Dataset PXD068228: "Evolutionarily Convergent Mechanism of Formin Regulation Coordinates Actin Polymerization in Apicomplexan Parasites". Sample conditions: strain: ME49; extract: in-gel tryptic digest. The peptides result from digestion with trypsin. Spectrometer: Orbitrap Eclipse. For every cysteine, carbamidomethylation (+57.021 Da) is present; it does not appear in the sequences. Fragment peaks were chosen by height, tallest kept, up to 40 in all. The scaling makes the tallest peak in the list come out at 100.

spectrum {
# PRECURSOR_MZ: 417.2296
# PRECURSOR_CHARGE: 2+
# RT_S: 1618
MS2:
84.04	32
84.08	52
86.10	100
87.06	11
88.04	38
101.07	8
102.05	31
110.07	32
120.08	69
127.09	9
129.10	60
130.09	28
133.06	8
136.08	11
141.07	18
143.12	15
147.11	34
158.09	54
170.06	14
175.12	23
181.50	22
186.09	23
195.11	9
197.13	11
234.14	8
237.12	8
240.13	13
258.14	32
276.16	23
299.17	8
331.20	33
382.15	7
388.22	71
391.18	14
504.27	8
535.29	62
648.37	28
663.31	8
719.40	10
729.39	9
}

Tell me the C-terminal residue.
That is lysine (K).

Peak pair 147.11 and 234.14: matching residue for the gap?
Measured gap 87.03 versus residue mass 87.03: a match to serine (S).

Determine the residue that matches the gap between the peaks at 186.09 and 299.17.
The residue mass of leucine or isoleucine (L/I) is 113.08, which matches the gap of 113.08.

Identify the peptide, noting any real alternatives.
NALFGPSK (confident, 99%)

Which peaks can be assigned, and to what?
[(84.08, "imm K-NH3"), (86.10, "imm L/I"), (87.06, "a1"), (120.08, "imm F"), (129.10, "y1-H2O"), (130.09, "y1-NH3"), (147.11, "y1"), (158.09, "a2"), (186.09, "b2"), (234.14, "y2"), (299.17, "b3"), (331.20, "y3"), (388.22, "y4"), (535.29, "y5"), (648.37, "y6")]

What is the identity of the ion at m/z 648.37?
Peak at m/z 648.37, assigned y6: the last 6 residues (LFGPSK), charge 1+.

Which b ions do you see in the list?
b2 and b3.

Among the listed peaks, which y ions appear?
y1, y2, y3, y4, y5 and y6.

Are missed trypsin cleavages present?
None were missed.